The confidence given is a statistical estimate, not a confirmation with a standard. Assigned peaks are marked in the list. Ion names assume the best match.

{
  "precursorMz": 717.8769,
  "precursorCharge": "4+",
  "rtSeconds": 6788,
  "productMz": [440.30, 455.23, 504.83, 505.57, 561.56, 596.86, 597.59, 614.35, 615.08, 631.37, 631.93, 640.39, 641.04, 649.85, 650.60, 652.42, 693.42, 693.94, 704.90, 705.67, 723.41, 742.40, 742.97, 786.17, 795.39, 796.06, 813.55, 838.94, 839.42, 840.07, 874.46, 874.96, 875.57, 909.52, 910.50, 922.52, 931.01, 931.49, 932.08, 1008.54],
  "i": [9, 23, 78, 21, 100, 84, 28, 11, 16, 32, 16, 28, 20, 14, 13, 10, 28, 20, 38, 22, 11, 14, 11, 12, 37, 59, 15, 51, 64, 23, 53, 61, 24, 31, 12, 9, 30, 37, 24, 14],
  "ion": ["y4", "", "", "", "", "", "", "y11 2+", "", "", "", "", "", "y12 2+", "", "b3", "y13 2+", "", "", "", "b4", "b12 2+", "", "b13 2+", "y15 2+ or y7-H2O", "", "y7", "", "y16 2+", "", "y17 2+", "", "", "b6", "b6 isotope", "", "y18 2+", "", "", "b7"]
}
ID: [TMTpro]-EFAAGEVLASFGSAADEVFLLAHGR
Match confidence: near certain, 99%
Modified residues: a TMTpro tag on the N-terminus
Elemental formula: C124[13C]7H199N31[15N]2O39
Calculated mass: 2867.4778 Da
Matched intensity: 30%
Backbone bonds with an ion: 11 of 24
Source protein: cAMP-binding proteins-catabolite gene activator and regulatory subunit of cAMP-dependent protein kinase (KY5_5379, A0A291QFU9)
Species: Streptomyces formicae
Order taken from the database: E1-A3, G5-E6, S10-G12, A15-V18, F19-L21, A22-R25

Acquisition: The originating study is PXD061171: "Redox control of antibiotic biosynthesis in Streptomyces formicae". The sample originates from Streptomyces formicae. Recorded for this sample: material: whole-cell biomass; medium: SFM agar; time: 5 days growth. Proteolysis: trypsin. Mass spectrometer: Orbitrap Eclipse. Fragmentation method: CID. Fragments were measured at unit resolution, so match them within 0.5 m/z.